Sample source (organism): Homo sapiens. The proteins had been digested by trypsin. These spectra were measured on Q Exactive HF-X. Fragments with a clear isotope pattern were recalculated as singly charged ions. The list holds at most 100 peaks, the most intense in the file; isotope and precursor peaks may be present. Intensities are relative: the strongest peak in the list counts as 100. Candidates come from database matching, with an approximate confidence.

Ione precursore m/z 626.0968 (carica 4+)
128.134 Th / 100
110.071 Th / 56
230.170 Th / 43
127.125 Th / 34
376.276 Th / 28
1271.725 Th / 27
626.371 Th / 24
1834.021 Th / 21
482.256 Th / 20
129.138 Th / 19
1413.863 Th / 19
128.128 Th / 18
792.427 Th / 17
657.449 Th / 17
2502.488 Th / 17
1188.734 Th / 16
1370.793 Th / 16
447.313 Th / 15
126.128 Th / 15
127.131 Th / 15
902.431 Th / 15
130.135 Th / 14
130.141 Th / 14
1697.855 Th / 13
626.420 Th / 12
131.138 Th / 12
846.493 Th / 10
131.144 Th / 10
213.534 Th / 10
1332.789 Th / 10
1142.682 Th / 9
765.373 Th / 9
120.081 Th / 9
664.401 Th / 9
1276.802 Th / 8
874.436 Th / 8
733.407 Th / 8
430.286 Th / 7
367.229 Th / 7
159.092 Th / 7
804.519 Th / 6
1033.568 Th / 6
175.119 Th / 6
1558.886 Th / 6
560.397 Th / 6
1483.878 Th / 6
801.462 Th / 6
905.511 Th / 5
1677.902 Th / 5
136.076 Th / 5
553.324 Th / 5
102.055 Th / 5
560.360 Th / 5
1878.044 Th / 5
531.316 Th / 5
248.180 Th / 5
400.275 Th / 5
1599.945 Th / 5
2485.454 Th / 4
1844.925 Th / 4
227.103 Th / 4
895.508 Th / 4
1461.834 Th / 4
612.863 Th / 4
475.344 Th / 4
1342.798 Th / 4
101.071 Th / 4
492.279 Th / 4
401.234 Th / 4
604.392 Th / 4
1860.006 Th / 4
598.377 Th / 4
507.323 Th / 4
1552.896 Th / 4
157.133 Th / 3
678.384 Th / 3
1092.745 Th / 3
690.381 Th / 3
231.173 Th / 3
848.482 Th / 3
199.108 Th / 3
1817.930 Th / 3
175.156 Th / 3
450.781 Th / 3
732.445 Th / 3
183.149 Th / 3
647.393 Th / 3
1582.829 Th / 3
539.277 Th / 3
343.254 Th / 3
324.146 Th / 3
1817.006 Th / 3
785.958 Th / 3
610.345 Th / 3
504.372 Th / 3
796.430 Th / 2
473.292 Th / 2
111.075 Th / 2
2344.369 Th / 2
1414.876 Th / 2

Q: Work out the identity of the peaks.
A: 376.28: y1, 447.31: y2, 560.40: y3, 657.45: y4, 804.52: y5, 1276.80: y7, 1413.86: y8, 1599.95: y9, 367.23: b1, 482.26: b2, 539.28: b3, 765.37: b5, 902.43: b6, 1582.83: b9, 1697.86: b10, 1844.93: b11, 430.29: y2-NH3, 874.44: a6, 796.43: int(WHK(tmt)D), 102.06: E immonium, 110.07: H immonium, 120.08: F immonium, 159.09: W immonium, 230.17: whole tag, 126.13: reporter, 127.13: reporter, 127.13: reporter, 128.13: reporter, 128.13: reporter, 129.14: reporter, 130.14: reporter, 130.14: reporter, 131.14: reporter, 131.14: reporter, 111.08: H immonium iso1, 231.17: whole tag iso1, 1414.88: y8 iso1

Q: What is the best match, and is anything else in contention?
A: (tmt)-HN(deam)GPEHWHK(tmt)DFPIAK(tmt) (confident)

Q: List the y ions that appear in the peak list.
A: y1, y2, y3, y4, y5, y7, y8 and y9.

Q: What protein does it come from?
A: Carbonic anhydrase 2 (CA2, P00918), residues 10 to 24.